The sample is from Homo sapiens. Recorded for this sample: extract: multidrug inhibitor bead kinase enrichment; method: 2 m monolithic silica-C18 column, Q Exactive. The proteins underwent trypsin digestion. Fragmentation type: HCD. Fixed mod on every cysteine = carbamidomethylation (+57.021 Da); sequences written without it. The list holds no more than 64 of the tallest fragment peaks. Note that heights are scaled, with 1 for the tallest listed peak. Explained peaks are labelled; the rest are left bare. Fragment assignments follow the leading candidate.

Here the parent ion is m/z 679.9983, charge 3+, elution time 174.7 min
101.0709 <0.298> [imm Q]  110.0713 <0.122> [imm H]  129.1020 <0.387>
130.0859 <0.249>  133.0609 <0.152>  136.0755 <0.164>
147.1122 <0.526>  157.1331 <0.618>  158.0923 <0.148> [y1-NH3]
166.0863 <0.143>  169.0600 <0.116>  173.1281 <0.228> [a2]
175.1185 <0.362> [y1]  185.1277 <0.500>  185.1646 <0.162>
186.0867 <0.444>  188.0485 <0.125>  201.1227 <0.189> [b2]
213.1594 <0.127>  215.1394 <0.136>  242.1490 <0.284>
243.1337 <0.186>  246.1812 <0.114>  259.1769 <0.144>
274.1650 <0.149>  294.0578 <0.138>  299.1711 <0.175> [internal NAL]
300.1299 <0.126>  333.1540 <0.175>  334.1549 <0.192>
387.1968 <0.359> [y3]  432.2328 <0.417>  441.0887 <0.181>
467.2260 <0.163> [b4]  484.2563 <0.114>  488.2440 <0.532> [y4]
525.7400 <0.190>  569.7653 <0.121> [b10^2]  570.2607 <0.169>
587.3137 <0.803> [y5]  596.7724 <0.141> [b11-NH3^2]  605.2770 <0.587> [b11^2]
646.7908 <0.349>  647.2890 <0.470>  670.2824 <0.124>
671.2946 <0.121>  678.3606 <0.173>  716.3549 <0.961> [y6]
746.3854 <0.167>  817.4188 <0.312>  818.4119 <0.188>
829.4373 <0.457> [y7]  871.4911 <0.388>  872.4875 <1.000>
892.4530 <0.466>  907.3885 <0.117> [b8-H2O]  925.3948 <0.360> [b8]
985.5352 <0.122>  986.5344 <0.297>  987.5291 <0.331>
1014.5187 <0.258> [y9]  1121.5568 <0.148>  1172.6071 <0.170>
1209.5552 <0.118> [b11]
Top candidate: TVQ(deam)HQDSQVNALEVTPDR, 80%; else TVQHQDSQ(deam)VNALEVTPDR, 10%; else TVQHQ(deam)DSQVNALEVTPDR, 5%